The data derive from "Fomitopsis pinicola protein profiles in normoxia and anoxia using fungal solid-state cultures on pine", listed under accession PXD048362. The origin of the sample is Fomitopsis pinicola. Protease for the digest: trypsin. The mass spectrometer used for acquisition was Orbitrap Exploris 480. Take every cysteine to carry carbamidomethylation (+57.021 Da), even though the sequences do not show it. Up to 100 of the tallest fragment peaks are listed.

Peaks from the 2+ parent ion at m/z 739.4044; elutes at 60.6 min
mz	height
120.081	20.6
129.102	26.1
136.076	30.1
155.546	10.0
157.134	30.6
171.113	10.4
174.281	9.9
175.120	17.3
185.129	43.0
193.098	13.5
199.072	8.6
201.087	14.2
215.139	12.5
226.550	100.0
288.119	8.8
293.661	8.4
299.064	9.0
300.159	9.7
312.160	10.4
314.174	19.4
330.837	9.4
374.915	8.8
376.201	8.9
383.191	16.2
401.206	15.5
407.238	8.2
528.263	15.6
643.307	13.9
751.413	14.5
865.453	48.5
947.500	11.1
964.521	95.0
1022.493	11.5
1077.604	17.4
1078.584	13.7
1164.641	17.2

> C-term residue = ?
Residue: arginine (R).

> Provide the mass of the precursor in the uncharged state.
1476.794 Da, calculated as (m/z − 1.00728) × 2.

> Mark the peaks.
| m/z | ion |
|---|---|
| 175.120 | y1 |
| 751.413 | y6 |
| 865.453 | y7 |
| 964.521 | y8 |
| 1077.604 | y9 |
| 1164.641 | y10 |
| 185.129 | b2 |
| 314.174 | b3 |
| 401.206 | b4 |
| 947.500 | y8-NH3 |
| 383.191 | b4-H2O |
| 157.134 | a2 |
| 201.087 | internal AE |
| 288.119 | internal AES |
| 136.076 | Imm-Y |

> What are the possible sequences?
- LAESIVNSVQYVR (0.99)

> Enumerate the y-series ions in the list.
y1, y6, y7, y8, y9 and y10.

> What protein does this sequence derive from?
Protein kinase domain-containing protein (FOMPIDRAFT_1164267, S8FBU3, Fomitopsis schrenkii), residues 818 to 830.

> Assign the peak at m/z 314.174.
You are looking at b3 at m/z 314.174, which corresponds to the first 3 residues (LAE), charge 1+.

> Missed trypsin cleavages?
No.